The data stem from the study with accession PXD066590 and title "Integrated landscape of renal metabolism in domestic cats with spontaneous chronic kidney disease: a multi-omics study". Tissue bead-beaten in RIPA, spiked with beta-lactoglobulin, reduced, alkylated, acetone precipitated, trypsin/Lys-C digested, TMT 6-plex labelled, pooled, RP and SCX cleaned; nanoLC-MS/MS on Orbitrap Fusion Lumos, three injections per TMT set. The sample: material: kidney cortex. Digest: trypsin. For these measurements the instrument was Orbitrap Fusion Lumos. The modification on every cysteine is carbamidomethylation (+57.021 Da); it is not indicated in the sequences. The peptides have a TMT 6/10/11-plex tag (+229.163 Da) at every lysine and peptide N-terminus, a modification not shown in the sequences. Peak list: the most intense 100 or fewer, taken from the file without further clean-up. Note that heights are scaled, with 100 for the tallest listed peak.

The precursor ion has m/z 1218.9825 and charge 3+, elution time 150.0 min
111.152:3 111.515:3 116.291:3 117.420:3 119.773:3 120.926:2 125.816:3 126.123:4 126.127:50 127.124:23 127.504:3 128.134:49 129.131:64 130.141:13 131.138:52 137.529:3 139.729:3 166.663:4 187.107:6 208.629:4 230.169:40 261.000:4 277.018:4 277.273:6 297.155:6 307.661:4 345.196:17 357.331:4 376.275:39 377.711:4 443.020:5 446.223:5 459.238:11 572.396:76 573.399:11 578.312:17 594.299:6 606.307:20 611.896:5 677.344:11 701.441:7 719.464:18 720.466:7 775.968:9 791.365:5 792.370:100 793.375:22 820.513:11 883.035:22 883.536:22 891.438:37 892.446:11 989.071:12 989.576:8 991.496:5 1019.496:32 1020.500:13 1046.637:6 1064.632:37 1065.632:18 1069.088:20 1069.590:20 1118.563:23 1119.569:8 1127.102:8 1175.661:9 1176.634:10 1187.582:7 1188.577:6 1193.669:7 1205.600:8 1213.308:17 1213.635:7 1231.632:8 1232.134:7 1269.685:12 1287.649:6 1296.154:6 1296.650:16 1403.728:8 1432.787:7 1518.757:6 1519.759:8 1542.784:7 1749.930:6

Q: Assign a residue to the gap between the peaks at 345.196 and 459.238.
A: For a gap of 114.042, the match is asparagine (N), with residue mass 114.043.

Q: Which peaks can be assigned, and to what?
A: 792.37 [b5]; 572.40 [y3]; 129.13 [reporter]; 131.14 [reporter]; 126.13 [reporter]; 128.13 [reporter]; 230.17 [cleaved tag]; 376.28 [y1]; 891.44 [b6]; 1064.63 [y7]; 1019.50 [b7]; 127.12 [reporter]; 1118.56 [b8]; 883.04 [y11(2+)]; 793.38 [b5 iso1]; 883.54 [y11(2+) iso1]; 1069.59 [y14(2+) iso1]; 606.31 [b3]; 1069.09 [y14(2+)]; 719.46 [y4]; 1065.63 [y7 iso1]; 1213.31 [prec-NH3(3+)]; 345.20 [b1]; 578.31 [a3]; 1296.65 [b19(2+) iso1]; 1020.50 [b7 iso1]; 130.14 [reporter]; 989.07 [y13(2+)]; 677.34 [b4]; 573.40 [y3 iso1]; 459.24 [b2]; 820.51 [y5]; 892.45 [b6 iso1]; 775.97 [y9(2+)]; 1175.66 [y8-H2O]; 1205.60 [b9]; 989.58 [y13(2+) iso1]; 1519.76 [b12 iso1]; 1231.63 [b18(2+)]; 1403.73 [b11]; 1119.57 [b8 iso1]; 1193.67 [y8]; 1232.13 [b18(2+) iso1]; 1213.64 [prec-NH3(3+) iso1]; 1187.58 [b9-H2O]; 701.44 [internal LTKE]; 720.47 [y4 iso1]; 1287.65 [b10-NH3]; 1188.58 [b9-H2O iso1]; 1296.15 [b19(2+)]; 1518.76 [b12]; 187.11 [internal VS]; 991.50 [a7]; 126.12 [reporter]

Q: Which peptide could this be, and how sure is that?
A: DNFADVQVSVVDCPDLTKEPFTFPVK (confident)